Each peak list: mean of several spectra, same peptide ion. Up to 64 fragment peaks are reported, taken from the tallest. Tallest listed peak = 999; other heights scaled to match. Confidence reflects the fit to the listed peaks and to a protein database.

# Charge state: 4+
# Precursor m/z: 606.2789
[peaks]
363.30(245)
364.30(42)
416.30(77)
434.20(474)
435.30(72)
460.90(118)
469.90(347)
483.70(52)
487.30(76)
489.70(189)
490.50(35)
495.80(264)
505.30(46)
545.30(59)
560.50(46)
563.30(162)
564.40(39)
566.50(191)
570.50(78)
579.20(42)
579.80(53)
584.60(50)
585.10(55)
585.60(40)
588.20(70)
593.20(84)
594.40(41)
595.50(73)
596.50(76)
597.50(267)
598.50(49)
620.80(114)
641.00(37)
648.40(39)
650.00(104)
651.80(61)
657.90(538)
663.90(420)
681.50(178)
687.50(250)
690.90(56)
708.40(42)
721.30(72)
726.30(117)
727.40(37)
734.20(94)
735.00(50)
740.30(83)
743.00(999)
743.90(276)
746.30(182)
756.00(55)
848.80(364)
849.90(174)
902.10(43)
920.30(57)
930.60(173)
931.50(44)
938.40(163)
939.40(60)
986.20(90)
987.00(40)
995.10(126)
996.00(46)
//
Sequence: SVTQLHGKEDC(cam)TQPDYEATSR
Posterior probability: 99%
PTMs: carbamidomethylation on C11
Elemental formula: C99H156N30O39S
Calculated monoisotopic mass: 2421.0867 Da
Matched intensity: 51%
Bond coverage: 6 of 20
Order not shown by the fragments: S1-V2, T3-Q13, P14-D15, T19-R21
Annotation:
  363.30 y3
  364.30 y3 isotope
  434.20 y4
  435.30 y4 isotope
  469.90 y8++
  495.80 b13+++
  563.30 y5
  564.40 y5 isotope
  566.50 b15+++
  620.80 b16+++
  687.50 b18+++
  726.30 y6
  727.40 y6 isotope
  743.00 b13++
  746.30 y19+++
  848.80 b15++
  930.60 b16++
  938.40 y8
  939.40 y8 isotope
  995.10 b17++ or y17-H2O++

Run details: The sample was sourced from Rattus norvegicus. Fragmentation mode: CID. Fragment tolerance: 0.5 m/z.